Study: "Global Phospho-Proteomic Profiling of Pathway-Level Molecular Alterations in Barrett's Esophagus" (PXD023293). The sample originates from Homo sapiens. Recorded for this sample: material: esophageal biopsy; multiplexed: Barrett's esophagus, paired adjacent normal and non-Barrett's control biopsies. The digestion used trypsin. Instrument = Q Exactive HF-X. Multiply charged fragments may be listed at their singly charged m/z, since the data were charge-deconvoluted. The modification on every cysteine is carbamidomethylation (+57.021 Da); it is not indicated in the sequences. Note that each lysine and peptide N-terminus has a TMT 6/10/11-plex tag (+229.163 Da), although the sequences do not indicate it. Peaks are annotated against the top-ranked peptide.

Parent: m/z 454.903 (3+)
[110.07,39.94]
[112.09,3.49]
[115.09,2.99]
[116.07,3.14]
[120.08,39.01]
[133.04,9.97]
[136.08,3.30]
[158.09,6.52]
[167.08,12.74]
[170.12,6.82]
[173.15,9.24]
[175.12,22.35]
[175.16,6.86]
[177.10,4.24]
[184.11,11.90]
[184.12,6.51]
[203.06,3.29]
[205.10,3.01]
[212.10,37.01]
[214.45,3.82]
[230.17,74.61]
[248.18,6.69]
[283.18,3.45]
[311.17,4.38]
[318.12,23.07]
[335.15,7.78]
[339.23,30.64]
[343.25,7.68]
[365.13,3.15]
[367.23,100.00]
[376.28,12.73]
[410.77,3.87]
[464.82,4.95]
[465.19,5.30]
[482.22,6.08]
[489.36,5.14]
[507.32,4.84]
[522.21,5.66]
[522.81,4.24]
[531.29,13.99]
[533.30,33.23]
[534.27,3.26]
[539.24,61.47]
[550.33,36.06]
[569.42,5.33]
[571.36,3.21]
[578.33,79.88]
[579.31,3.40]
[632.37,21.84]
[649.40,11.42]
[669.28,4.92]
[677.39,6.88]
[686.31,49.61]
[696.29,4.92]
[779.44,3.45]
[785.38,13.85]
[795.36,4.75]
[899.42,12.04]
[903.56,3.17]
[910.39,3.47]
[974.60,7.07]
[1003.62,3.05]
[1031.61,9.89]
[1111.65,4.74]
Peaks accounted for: {"H immonium": 110.07, "R-NH3 immonium": 112.09, "F immonium": 120.08, "C(cam) immonium": 133.04, "y1-NH3": 158.09, "y1": 175.12, "int. FG-CO": 177.10, "int. PN-CO": 184.11, "b1²⁺": 184.12, "int. FG": 205.10, "int. PN": 212.10, "intact tag": 230.17, "int. PNV": 311.17, "y2-NH3": 318.12, "y2": 335.15, "a1": 339.23, "int. GFC": 365.13, "b1": 367.23, "y3-NH3": 465.19, "y3": 482.22, "y4-NH3": 522.21, "y4": 539.24, "a3": 550.33, "b3": 578.33, "a4": 649.40, "y5-NH3": 669.28, "b4": 677.39, "y5": 686.31, "y6": 785.38, "y7": 899.42}
Putative peptide: HPNVFGFCR
Reliability: 99%
Modifications: only the fixed ones
Molecular formula: C59[13C]4H92N17[15N]O14S
Monoisotopic mass: 1361.6866 Da
Explained intensity: 75%
Cleavages seen: 8 of 8
Protein: Histidine-rich glycoprotein (HRG, P04196)
Residues: 211-219